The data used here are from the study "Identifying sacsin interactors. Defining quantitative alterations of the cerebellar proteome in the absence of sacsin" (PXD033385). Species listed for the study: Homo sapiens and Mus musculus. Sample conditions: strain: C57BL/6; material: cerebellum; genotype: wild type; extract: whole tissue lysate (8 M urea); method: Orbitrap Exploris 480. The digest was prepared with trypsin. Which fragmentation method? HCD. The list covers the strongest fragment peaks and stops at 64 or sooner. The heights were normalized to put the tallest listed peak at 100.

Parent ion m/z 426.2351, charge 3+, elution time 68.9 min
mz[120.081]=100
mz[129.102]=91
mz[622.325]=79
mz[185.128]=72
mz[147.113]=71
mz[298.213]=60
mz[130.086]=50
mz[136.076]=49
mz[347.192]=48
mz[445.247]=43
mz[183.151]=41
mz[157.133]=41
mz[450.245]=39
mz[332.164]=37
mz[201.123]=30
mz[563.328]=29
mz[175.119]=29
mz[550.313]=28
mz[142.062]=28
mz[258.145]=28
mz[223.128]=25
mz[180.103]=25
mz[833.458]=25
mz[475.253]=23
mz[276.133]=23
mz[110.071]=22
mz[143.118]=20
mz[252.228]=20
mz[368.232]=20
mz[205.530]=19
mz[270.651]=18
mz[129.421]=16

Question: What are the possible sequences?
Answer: IALM[Oxidation]PLFQAEK
Confidence in the match: 0.99

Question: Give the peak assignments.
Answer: 147.113: y1 +K, 347.192: y3 +AE, 475.253: y4 +Q, 622.325: y5 +F, 185.128: b2 +IA, 298.213: b3 +L, 445.247: b4 +M[Oxidation], 129.102: y1-H2O, 130.086: y1-NH3, 258.145: y2-H2O, 157.133: a2, 276.133: internal FQ, 332.164: internal ALM[Oxidation], 120.081: imm(F)

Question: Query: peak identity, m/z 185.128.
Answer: Identity of m/z 185.128: b2 - the first 2 residues (IA), charge 1+.

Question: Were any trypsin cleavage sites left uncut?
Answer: Missed sites: 0.

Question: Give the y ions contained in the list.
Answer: y1, y3, y4 and y5.

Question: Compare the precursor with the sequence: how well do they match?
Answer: The m/z should be 426.2372 in theory, so the error is -4.9 ppm.